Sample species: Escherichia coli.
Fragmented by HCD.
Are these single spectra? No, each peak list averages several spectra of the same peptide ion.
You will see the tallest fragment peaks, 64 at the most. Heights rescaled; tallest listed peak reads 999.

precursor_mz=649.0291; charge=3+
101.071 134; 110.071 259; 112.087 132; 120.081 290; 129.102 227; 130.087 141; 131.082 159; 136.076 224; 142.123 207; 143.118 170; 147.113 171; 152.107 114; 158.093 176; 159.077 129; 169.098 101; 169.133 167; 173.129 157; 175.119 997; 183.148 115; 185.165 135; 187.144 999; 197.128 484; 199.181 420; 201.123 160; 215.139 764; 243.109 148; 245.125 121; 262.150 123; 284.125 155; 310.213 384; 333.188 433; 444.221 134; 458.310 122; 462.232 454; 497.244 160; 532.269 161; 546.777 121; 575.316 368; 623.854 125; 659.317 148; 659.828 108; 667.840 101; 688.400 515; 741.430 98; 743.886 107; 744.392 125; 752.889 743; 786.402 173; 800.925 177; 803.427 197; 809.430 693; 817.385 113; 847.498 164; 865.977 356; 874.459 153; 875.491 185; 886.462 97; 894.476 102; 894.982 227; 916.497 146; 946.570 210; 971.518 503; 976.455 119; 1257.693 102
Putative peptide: LTILGINQVPADLIEASR plus a sodium ion in place of a proton (+21.982 Da), site not determined (0.99)
Species: Escherichia coli
What each peak is:
175.12	y1
262.15	y2
333.19	y3
462.23	y4
575.32	y5
688.40	y6
667.84	y12²⁺
752.89	y14²⁺
809.43	y15²⁺
865.98	y16²⁺
916.50	y17²⁺
215.14	b2
1257.69	b12
158.09	y1-NH3
245.13	y2-NH3
444.22	y4-H2O
659.32	y12-NH3²⁺
743.89	y14-H2O²⁺
800.93	y15-NH3²⁺
197.13	b2-H2O
310.21	b3-H2O
187.14	a2
131.08	internal-AS-CO
159.08	internal-AS
169.10	internal-PA
243.11	internal-NQ
532.27	internal-PAD[Cation:Na]LI
101.07	imm. Q
112.09	imm. R-NH3
659.83	y12-NH3²⁺ 13C
744.39	y14-H2O²⁺ 13C